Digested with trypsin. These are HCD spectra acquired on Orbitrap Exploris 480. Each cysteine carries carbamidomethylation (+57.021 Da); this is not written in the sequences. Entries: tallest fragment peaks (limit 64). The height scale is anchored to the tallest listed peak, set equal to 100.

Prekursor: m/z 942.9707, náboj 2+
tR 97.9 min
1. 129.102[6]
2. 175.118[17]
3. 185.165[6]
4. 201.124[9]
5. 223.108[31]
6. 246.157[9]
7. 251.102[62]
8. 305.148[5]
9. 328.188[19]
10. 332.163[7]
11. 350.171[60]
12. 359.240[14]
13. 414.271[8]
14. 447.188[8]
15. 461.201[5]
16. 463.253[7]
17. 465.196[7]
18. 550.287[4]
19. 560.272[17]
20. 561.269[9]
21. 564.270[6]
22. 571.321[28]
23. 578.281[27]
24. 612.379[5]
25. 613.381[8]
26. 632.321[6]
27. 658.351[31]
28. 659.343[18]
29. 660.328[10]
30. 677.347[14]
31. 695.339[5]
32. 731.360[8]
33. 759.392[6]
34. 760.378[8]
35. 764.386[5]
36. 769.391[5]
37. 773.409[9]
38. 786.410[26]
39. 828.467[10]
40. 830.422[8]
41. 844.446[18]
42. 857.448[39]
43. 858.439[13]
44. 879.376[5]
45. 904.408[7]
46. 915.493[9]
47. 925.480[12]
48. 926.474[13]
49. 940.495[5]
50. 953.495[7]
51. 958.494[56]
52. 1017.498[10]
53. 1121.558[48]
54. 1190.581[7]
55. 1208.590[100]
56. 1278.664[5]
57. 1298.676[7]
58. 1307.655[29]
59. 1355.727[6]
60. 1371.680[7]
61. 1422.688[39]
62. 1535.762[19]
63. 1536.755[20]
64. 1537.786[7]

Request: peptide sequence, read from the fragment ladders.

Precursor record: m/z 942.9707 | charge 2+ | neutral mass 1883.927 Da.

In the y series, reading runs from the C-terminus and begins at water plus a proton (19.018):
y1 175.118: +156.100 = R
y2 246.157: +71.039 = A
y3 359.240: +113.083 = L/I
y5 571.321: +212.081 = maybe D + P; order not shown
y6 658.351: +87.030 = S
y7 786.410: +128.059 = Q
y8 857.448: +71.038 = A
y9 958.494: +101.046 = T
y10 1121.558: +163.064 = Y
y11 1208.590: +87.032 = S
y12 1307.655: +99.065 = V
y13 1422.688: +115.033 = D
y14 1535.762: +113.074 = L/I
Beyond the last y ion, up to the whole peptide (MH+): 349.17 = a gap, left open

b series, read from the N-terminus, starting from a proton (1.007):
b2 251.102: +250.095 = maybe S + Y; order not shown
b3 350.171: +99.069 = V
b4 463.253: +113.082 = L/I
b5 578.281: +115.028 = D
b6 677.347: +99.066 = V
b7 764.386: +87.039 = S

Result: {250.095}VLDVSYTAQS{212.081}LAR, incomplete where a mass is shown. L is written for L/I.

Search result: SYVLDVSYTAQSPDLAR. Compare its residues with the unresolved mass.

250.095: SY, 250.095 by calculation
212.081: PD, 212.080 by calculation
Calculated mass 1883.927 Da; observed 1883.927 Da.

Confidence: 99%
What each peak is: y1 at 175.118, a2 at 223.108, y2 at 246.157, b2 at 251.102, internal VLD at 328.188, b3-H2O at 332.163, b3 at 350.171, y3 at 359.240, b4 at 463.253, internal DVSY at 465.196, a5 at 550.287, b5-H2O at 560.272, y5 at 571.321, b5 at 578.281, y6 at 658.351, b6-H2O at 659.343, b6 at 677.347, b7 at 764.386, y7-NH3 at 769.391, y7 at 786.410, y8 at 857.448, y9 at 958.494, y10 at 1121.558, y11-H2O at 1190.581, y11 at 1208.590, y12 at 1307.655, y13 at 1422.688, y14 at 1535.762, y14 13C at 1536.755